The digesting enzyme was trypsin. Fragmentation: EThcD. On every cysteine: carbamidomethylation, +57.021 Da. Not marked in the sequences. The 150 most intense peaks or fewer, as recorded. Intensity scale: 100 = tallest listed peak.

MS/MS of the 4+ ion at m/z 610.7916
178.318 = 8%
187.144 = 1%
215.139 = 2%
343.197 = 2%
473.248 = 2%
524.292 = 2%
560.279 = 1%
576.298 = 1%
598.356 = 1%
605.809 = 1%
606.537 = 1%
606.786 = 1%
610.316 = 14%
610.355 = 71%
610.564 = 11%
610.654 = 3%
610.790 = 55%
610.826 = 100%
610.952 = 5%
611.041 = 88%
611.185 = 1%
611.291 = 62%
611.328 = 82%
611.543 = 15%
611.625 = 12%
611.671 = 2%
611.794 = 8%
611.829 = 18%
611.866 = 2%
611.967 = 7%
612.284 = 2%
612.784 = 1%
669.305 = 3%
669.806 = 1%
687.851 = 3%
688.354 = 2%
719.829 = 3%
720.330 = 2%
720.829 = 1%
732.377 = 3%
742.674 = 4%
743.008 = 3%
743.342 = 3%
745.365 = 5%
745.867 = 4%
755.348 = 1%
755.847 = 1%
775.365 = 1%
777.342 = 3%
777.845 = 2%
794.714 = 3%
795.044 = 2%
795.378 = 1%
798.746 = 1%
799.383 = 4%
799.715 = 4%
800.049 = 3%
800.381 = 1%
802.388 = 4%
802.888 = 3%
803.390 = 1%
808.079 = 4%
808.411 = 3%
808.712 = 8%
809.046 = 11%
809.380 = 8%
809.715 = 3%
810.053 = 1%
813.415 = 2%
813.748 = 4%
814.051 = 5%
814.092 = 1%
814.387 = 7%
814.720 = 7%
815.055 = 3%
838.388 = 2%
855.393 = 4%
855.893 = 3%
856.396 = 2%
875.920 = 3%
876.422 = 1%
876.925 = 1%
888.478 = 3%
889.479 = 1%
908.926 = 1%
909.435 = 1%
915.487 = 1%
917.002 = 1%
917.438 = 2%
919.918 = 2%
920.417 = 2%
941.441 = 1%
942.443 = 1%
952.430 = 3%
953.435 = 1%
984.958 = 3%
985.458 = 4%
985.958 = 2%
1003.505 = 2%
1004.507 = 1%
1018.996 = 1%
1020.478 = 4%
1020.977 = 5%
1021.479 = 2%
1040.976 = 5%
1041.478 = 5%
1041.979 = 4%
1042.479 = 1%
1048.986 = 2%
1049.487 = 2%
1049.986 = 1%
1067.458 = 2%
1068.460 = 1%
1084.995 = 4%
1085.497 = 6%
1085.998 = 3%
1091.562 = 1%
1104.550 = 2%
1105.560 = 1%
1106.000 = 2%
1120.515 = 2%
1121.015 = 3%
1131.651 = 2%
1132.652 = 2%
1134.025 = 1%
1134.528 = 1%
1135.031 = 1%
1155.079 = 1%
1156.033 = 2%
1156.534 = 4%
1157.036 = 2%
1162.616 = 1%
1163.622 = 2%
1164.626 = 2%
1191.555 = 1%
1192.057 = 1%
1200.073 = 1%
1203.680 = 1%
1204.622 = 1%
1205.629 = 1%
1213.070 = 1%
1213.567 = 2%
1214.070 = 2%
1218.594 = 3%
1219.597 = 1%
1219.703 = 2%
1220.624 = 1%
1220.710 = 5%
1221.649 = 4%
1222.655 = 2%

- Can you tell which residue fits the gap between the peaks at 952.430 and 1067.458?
  The separation is 115.028, consistent with aspartate (D) at residue mass 115.027.

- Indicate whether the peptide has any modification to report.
  The answer is no.

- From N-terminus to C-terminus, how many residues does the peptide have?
  Its length is 21 residues.

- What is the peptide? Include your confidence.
  TLEEIERDTNRDNFMSAEAAK
P(correct): 99%

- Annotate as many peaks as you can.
  m/z 187.144: a2
m/z 215.139: b2
m/z 473.248: z5
m/z 560.279: z6
m/z 576.298: y6
m/z 606.537: precursor-17(4+)
m/z 606.786: precursor-17(4+) M+1
m/z 610.790: precursor(4+)
m/z 611.041: precursor(4+) M+1
m/z 611.291: precursor(4+) M+2
m/z 611.543: precursor(4+) M+3
m/z 669.305: z12(2+)
m/z 669.806: z12(2+) M+1
m/z 687.851: c11(2+)
m/z 688.354: c11(2+) M+1
m/z 719.829: z13(2+)
m/z 720.330: z13(2+) M+1
m/z 720.829: z13(2+) M+2
m/z 732.377: c6
m/z 742.674: y19(3+)
m/z 743.008: y19(3+) M+1
m/z 743.342: y19(3+) M+2
m/z 745.365: c12(2+)
m/z 745.867: c12(2+) M+1
m/z 777.342: z14(2+)
m/z 777.845: z14(2+) M+1
m/z 814.051: precursor(3+)
m/z 814.387: precursor(3+) M+1
m/z 814.720: precursor(3+) M+2
m/z 815.055: precursor(3+) M+3
m/z 838.388: z8
m/z 855.393: z15(2+)
m/z 855.893: z15(2+) M+1
m/z 856.396: z15(2+) M+2
m/z 875.920: c14(2+)
m/z 876.422: c14(2+) M+1
m/z 876.925: c14(2+) M+2
m/z 888.478: c7
m/z 889.479: c7 M+1
m/z 919.918: z16(2+)
m/z 920.417: z16(2+) M+1
m/z 941.441: c15(2+)
m/z 952.430: z9
m/z 953.435: z9+1
m/z 984.958: c16(2+)
m/z 985.458: c16(2+) M+1
m/z 985.958: c16(2+) M+2
m/z 1003.505: c8
m/z 1004.507: c8 M+1
m/z 1020.478: c17(2+)
m/z 1020.977: c17(2+) M+1
m/z 1021.479: c17(2+) M+2
m/z 1040.976: z18(2+)
m/z 1041.478: z18(2+) M+1
m/z 1041.979: z18(2+) M+2
m/z 1042.479: z18(2+) M+3
m/z 1048.986: y18(2+)
m/z 1049.487: y18(2+) M+1
m/z 1049.986: y18(2+) M+2
m/z 1067.458: z10
m/z 1068.460: z10+1
m/z 1084.995: c18(2+)
m/z 1085.497: c18(2+) M+1
m/z 1085.998: c18(2+) M+2
m/z 1104.550: c9
m/z 1105.560: c9 M+1
m/z 1120.515: c19(2+)
m/z 1121.015: c19(2+) M+1
m/z 1156.033: c20(2+)
m/z 1156.534: c20(2+) M+1
m/z 1157.036: c20(2+) M+2

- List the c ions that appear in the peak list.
  c6, c7, c8, c9, c11, c12, c14, c15, c16, c17, c18, c19 and c20.

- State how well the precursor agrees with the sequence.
  The error is +1.5 ppm relative to the theoretical m/z of 610.7907.